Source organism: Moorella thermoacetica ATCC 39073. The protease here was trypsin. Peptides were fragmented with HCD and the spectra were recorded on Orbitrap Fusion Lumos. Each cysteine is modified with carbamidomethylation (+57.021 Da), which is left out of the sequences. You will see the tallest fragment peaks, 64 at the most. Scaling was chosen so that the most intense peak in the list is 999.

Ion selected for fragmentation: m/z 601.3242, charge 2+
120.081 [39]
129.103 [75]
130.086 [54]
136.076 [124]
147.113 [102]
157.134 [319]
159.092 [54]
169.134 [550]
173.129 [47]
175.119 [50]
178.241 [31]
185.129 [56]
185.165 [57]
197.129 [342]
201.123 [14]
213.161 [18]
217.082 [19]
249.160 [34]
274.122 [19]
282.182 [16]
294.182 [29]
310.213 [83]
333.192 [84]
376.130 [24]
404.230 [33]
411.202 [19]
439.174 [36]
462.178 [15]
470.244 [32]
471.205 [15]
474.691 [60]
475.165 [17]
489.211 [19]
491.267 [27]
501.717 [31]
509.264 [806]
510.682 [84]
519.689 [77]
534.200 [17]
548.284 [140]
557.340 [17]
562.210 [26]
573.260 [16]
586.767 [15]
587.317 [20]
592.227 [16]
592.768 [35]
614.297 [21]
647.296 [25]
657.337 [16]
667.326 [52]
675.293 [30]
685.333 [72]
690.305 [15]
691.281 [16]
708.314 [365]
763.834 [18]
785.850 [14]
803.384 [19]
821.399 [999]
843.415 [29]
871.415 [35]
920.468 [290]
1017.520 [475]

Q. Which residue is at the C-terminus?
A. Lysine (K)

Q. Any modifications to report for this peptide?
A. None to report.

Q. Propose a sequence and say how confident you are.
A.
#1 AIPVLCGSAWK 99%

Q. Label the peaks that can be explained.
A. y1+ at 147.113, y2+ at 333.192, y3+ at 404.230, y4+ at 491.267, y5+ at 548.284, y6+ at 708.314, y7+ at 821.399, y7++ at 411.202, y8+ at 920.468, y9+ at 1017.520, y9++ at 509.264, b2+ at 185.129, b3+ at 282.182, y1-H2O+ at 129.103, y1-NH3+ at 130.086, y6-H2O+ at 690.305, y7-H2O+ at 803.384, a2+ at 157.134, int. PV-CO at 169.134, int. VL-CO at 185.165, int. PV at 197.129, int. VL at 213.161, int. LC at 274.122, int. IPV at 310.213, int. CGSA at 376.130, int. PVLC at 470.244, int. PVLCGS at 614.297, imm W at 159.092

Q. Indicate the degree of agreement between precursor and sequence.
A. Theoretical m/z = 601.3235, thus error = +1.1 ppm.

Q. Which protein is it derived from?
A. Elongation factor G (Moth_1142, Q2RJD3), residues 249 to 259 (shared; other genes: 1).

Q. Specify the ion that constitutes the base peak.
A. At m/z 821.399: y7+, corresponding to the last 7 residues (LCGSAWK), charge 1+.

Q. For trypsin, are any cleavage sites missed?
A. Count: 0.